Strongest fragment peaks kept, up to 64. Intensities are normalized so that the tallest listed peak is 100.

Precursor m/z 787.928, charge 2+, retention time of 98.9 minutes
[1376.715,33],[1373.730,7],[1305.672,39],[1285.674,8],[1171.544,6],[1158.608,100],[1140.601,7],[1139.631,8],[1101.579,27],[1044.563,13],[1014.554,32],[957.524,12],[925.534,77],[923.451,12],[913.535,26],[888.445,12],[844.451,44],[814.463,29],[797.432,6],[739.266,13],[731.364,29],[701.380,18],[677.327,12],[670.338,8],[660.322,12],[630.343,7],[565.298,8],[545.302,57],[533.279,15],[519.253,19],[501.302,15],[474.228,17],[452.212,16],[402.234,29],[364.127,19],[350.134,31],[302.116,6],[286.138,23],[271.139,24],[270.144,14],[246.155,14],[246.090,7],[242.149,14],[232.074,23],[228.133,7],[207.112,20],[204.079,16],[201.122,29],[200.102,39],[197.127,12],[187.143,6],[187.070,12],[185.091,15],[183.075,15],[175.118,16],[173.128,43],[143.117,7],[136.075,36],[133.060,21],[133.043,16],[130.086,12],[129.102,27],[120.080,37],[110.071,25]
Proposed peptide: TTTLNMVIAEVGPTK (prob. 99%)
Modifications: none; Formula: C68H119N17O23S; Intensity explained: 24%; Backbone bonds with an ion: 8 of 14; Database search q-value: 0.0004; Protein: ABCA5 (MEDL_57467, A0A8S3UP62); Protein positions: 1341-1355; Organism: Mytilus edulis; Measured neutral mass: 1573.841 Da
Fragment ions: 129.102 is y1-H2O, 130.086 is y1-NH3, 185.091 is b2-H2O, 286.138 is b3-H2O, 402.234 is y4, 501.302 is y5, 630.343 is y6, 701.380 is y7, 797.432 is y8-NH3, 814.463 is y8, 913.535 is y9, 1044.563 is y10, 1140.601 is y11-H2O, 1158.608 is y11
Probably co-isolated: AQAFGSGLIADGLEAR, 2+, precursor 788.41. Ions: 175.118 is y1, 200.102 is b2, 246.155 is y2, 271.139 is b3, 545.302 is y5, 731.364 is y7, 844.451 is y8, 1014.554 is y10, 1101.579 is y11, 1305.672 is y13, 1376.715 is y14

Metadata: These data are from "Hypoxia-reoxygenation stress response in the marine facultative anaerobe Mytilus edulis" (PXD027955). Sampled organism(s): Mytilus edulis. Sample details: material: digestive gland mitochondria; extract: phosphoprotein enrichment; treatment: normoxic control. Cleavage enzyme: trypsin. MS used: Q Exactive.